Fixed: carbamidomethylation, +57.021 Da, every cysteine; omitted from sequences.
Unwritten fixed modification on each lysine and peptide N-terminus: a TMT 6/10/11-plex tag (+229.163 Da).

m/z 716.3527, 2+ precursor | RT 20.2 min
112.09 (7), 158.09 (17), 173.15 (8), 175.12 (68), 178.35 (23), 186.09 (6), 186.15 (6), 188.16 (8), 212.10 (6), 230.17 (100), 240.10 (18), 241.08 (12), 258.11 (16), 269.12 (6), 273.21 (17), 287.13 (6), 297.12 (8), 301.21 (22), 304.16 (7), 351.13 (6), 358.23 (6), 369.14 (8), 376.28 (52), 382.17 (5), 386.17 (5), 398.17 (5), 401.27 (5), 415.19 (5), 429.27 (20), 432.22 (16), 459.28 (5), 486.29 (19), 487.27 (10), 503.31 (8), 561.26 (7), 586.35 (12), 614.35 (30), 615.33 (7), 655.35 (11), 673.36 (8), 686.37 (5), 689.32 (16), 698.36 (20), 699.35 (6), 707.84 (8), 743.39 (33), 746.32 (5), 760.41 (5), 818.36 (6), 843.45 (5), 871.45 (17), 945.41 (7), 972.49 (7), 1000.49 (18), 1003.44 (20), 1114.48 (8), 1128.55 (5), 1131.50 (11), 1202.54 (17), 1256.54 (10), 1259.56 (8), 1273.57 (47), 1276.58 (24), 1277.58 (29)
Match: AQGQEQEQER
Chance of being right: 99%
PTMs: only the fixed ones | Molecular formula: C54[13C]4H95N18[15N]O23 | Theoretical neutral mass: 1430.6953 Da | Bond coverage: 9 of 9 | Species: Homo sapiens | Residues the ladder does not order: none
Matched peaks: 112.09: R-17 immonium; 158.09: y1-17; 175.12: y1; 186.09: int(QG); 230.17: whole tag; 240.10: int(QE-18); 258.11: int(QE); 273.21: a1; 287.13: y2-17; 301.21: b1; 304.16: y2; 386.17: int(QEQ); 401.27: a2; 415.19: y3-17; 429.27: b2; 432.22: y3; 486.29: b3; 561.26: y4; 586.35: a4; 614.35: b4; 689.32: y5; 707.84: precursor-17^2+; 743.39: b5; 818.36: y6; 843.45: a6; 871.45: b6; 972.49: a7; 1000.49: b7; 1003.44: y8; 1114.48: y9-17; 1128.55: b8; 1131.50: y9

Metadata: Species listed for the study: Homo sapiens and Mus musculus. The sample: material: patient-derived xenograft tumor; clinical group: ER-positive breast cancer; fraction: 04. Enzyme: trypsin. Spectra were acquired by HCD fragmentation; the instrument was LTQ Orbitrap.